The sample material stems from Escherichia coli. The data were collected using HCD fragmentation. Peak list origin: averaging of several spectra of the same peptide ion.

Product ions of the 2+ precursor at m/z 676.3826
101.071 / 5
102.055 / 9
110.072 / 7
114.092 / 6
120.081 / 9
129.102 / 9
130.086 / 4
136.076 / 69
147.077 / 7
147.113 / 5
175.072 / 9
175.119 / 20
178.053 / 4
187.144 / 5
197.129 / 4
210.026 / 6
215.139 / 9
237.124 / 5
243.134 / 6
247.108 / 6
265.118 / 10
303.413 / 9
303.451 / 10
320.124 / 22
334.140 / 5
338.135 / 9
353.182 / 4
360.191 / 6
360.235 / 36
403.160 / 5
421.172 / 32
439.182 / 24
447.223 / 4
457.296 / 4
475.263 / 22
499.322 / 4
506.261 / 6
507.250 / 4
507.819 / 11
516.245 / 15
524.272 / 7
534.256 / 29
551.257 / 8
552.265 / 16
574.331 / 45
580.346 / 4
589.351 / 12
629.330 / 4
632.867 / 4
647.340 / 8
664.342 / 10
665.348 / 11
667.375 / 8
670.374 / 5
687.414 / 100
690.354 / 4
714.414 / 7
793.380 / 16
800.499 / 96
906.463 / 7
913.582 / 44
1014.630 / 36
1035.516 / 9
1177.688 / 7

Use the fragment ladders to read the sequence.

Taking the precursor at m/z 676.3826 with its charge of 2+, we get a neutral mass of 1350.751 Da.

y ladder from the C-terminus, baseline water + proton = 19.018:
y1 175.119: +156.101 = R
y3 360.235: +185.116 = a gap, perhaps G + K
y4 475.263: +115.028 = D
y5 574.331: +99.068 = V
y6 687.414: +113.083 = L/I
y7 800.499: +113.085 = L/I
y8 913.582: +113.083 = L/I
y9 1014.630: +101.048 = T
Last y ion to MH+: 337.13 = a gap that this step does not resolve

b-ion ladder, read starting at the N-terminus, from a single proton (1.007):
b2 175.072: +174.065 = a gap, perhaps A + C, or S + S
b3 338.135: +163.063 = Y
b4 439.182: +101.047 = T
b5 552.265: +113.083 = L/I
b6 665.348: +113.083 = L/I

That gives (174.065 Da)YTLLLVD(185.116 Da)R; these steps do not settle the rest. Mass does not tell L from I, so L stands for either.

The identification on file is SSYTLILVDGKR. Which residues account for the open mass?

- SS: calculated 174.064, observed 174.065
- GK: calculated 185.116, observed 185.116
The peptide's calculated mass is 1350.751 Da.

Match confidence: secure, 99%
What each peak is:
m/z 687.414: y6
m/z 800.499: y7
m/z 136.076: Imm-Y
m/z 574.331: y5
m/z 913.582: y8
m/z 1014.630: y9
m/z 360.235: y3
m/z 421.172: b4-H2O
m/z 534.256: b5-H2O
m/z 439.182: b4
m/z 320.124: b3-H2O
m/z 475.263: y4
m/z 175.119: y1
m/z 552.265: b5
m/z 589.351: y10^2+
m/z 665.348: b6
m/z 507.819: y9^2+
m/z 265.118: int(YT)
m/z 338.135: b3
m/z 175.072: b2
m/z 215.139: int(TL)
m/z 667.375: parent-H2O^2+
m/z 647.340: b6-H2O
m/z 524.272: a5
m/z 147.077: a2
m/z 247.108: int(YT-H2O)
m/z 237.124: int(YT-CO)
m/z 187.144: int(TL-CO)
m/z 197.129: int(TL-H2O)
m/z 457.296: y8^2+
m/z 632.867: y11^2+
m/z 580.346: y10-H2O^2+